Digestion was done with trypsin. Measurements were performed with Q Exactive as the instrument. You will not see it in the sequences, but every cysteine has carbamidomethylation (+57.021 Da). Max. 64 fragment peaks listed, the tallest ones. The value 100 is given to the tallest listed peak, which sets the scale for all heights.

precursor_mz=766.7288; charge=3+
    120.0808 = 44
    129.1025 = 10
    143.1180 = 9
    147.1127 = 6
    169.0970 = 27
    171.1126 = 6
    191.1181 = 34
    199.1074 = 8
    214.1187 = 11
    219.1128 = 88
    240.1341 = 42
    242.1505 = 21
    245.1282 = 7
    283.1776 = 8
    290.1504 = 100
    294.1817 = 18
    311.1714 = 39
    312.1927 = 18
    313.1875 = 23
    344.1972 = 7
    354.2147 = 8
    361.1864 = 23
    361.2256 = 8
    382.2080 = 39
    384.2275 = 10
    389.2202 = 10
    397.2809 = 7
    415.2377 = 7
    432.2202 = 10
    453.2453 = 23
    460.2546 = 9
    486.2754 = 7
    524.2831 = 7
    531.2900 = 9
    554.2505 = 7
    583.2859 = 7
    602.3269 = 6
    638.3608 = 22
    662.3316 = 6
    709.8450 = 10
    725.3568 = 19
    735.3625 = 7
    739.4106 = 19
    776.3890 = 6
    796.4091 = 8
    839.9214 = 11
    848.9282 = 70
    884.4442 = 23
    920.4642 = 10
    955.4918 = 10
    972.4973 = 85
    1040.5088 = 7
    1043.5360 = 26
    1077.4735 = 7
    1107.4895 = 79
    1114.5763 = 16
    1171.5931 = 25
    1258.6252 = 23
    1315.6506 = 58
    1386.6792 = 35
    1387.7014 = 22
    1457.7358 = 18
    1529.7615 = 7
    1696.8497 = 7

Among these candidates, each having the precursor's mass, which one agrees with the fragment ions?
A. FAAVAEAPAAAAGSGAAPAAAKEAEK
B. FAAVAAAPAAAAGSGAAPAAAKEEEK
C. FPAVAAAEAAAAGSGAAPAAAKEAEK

Answer: B

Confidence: 0.99
Peak identities: imm(F) (120.0808); y1-H2O (129.1025); AV-CO internal (143.1180); y1 (147.1127); AP internal (169.0970); AV internal (171.1126); a2 (191.1181); AAA internal (214.1187); b2 (219.1128); AAP internal (240.1341); AAV internal (242.1505); b3 (290.1504); AAAP internal (311.1714); AAVA internal (313.1875); a4 (361.2256); PAAAA internal (382.2080); b4 (389.2202); b5 (460.2546); b6 (531.2900); b7 (602.3269); y5 (662.3316); y19-H2O++ (839.9214); y19++ (848.9282); y20++ (884.4442); y22++ (955.4918); y9 (972.4973); y10 (1043.5360); y11 (1114.5763); y12 (1171.5931); y13 (1258.6252); y14 (1315.6506); y15 (1386.6792); y16 (1457.7358); y19 (1696.8497)